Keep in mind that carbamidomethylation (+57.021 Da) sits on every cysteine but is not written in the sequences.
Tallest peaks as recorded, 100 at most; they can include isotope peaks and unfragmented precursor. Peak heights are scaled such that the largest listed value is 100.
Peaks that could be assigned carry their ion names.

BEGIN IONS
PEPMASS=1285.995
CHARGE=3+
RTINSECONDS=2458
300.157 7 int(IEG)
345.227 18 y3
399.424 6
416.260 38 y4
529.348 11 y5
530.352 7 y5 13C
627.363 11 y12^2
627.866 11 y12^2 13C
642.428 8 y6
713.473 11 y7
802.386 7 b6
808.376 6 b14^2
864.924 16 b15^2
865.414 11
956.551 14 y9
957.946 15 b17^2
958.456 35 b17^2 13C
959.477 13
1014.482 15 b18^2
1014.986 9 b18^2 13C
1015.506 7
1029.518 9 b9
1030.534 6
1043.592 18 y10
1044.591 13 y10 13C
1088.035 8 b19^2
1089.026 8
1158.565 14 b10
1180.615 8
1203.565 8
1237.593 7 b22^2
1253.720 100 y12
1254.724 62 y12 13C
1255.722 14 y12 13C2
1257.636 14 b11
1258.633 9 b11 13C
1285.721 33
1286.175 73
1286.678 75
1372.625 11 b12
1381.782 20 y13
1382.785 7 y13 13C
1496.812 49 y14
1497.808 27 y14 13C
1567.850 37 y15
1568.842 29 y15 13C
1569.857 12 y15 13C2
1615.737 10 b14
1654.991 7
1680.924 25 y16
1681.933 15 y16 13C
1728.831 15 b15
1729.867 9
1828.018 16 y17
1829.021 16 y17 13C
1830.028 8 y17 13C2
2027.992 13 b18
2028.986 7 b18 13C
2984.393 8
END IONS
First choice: RQQM[Oxidation]IEGVAEVDDQLGELFLADQPISNEALIAAVR isolated at M+1
Estimated probability: 90%
Modified residues: oxidation on M4; Molecular formula: C166H272N46O57S; Explained intensity: 75%; Precursor neutral mass: 3854.963 Da (M+1 peak)

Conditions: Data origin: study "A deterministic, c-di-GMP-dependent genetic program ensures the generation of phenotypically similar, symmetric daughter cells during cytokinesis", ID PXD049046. Species: Myxococcus xanthus. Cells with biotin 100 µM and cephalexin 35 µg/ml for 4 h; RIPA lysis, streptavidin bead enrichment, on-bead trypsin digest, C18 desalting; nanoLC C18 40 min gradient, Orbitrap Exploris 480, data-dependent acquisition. Experimental condition: material: cells; treatment: biotin 100 µM and cephalexin 35 µg/ml; time: 4 h; medium: 1% CTT liquid medium; extract: streptavidin enrichment of biotinylated proteins, on-bead tryptic digest. The digestion used trypsin. These are HCD spectra acquired on Orbitrap Exploris 480.